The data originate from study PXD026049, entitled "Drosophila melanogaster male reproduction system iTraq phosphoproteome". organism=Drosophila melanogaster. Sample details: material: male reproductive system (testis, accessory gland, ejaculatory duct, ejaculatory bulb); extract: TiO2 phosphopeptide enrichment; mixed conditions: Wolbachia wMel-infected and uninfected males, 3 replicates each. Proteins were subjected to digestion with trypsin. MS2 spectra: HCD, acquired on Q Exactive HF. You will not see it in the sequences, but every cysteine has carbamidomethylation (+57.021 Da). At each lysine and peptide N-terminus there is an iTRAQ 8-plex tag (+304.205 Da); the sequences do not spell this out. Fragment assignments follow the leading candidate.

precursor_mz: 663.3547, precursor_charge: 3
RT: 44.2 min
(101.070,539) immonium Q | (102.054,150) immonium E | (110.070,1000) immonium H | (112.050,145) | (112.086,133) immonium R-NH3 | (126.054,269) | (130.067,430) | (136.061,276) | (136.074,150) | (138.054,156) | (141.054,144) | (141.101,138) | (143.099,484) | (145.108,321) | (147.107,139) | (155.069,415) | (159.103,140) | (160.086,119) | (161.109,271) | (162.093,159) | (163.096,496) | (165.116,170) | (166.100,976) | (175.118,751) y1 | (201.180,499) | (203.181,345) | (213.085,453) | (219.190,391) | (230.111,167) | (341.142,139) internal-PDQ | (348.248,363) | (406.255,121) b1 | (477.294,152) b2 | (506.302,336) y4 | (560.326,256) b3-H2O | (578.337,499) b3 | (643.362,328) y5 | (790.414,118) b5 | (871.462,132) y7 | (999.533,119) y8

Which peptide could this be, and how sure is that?
TATPDQAQEVHAFLR (confidence 99%)

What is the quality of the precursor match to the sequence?
m/z calculated: 663.3549. Resulting error: -0.4 ppm.

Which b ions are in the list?
b1, b2, b3 and b5.

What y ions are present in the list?
y1, y4, y5, y7 and y8.